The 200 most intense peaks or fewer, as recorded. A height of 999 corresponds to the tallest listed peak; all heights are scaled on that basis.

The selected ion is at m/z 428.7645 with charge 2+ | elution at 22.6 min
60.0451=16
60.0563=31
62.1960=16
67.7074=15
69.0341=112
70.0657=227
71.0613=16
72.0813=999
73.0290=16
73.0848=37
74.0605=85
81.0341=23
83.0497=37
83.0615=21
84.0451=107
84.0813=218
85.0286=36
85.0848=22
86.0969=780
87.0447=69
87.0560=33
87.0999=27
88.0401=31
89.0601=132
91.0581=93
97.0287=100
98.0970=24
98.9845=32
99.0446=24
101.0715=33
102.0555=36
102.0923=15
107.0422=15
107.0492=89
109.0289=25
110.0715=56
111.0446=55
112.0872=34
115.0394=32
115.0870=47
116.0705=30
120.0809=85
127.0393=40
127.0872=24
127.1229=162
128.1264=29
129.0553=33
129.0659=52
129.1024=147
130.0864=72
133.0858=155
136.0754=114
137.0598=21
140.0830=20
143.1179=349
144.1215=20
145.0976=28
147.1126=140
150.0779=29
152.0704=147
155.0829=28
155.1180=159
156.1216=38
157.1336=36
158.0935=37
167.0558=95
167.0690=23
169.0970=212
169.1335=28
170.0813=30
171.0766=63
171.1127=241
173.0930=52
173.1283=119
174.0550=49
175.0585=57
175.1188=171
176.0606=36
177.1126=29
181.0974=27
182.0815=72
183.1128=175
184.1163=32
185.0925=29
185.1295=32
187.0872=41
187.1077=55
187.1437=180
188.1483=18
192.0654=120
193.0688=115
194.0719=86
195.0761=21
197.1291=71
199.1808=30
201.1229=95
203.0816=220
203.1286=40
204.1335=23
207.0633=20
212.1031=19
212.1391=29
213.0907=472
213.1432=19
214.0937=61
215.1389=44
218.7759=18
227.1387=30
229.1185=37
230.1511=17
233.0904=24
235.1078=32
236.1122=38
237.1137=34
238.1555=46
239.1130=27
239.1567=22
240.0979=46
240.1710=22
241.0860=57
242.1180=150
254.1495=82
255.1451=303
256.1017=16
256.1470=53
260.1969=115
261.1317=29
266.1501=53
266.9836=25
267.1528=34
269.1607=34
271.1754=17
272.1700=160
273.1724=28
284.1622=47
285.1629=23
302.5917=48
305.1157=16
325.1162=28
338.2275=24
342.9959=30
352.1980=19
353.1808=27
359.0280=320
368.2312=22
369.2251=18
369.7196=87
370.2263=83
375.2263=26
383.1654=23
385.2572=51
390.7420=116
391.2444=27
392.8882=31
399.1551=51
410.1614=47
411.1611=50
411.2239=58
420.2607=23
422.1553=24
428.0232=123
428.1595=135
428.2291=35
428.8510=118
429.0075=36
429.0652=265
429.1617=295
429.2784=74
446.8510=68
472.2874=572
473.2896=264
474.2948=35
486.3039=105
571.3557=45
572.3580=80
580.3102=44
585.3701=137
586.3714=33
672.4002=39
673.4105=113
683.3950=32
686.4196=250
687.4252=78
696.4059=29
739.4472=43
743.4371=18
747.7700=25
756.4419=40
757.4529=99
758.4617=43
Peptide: VTIASLPR (confidence 0.65); alternatively VTAISLPR (confidence 0.15)
These differ by one swap of neighbours.
What each peak is (first sequence):
- 175.1188: y1
- 272.1700: y2
- 385.2572: y3
- 472.2874: y4
- 757.4529: y7
- 201.1229: b2
- 585.3701: b6
- 158.0935: y1-NH3
- 255.1451: y2-NH3
- 368.2312: y3-NH3
- 739.4472: y7-H2O
- 370.2263: y7-H2O++
- 183.1128: b2-H2O
- 173.1283: a2
- 420.2607: precursor-NH3++
- 60.0451: S immonium
- 70.0657: P immonium
- 72.0813: V immonium
- 74.0605: T immonium
- 86.0969: L/I immonium
- 112.0872: R-NH3 immonium
- 73.0848: V immonium isotope
- 87.0999: L/I immonium isotope
- 184.1163: b2-H2O isotope
- 256.1470: y2-NH3 isotope
- 273.1724: y2 isotope
- 473.2896: y4 isotope
- 474.2948: y4 2nd isotope
- 586.3714: b6 isotope
- 758.4617: y7 isotope

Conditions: Enzyme: trypsin. Measured on Q Exactive HF (HCD).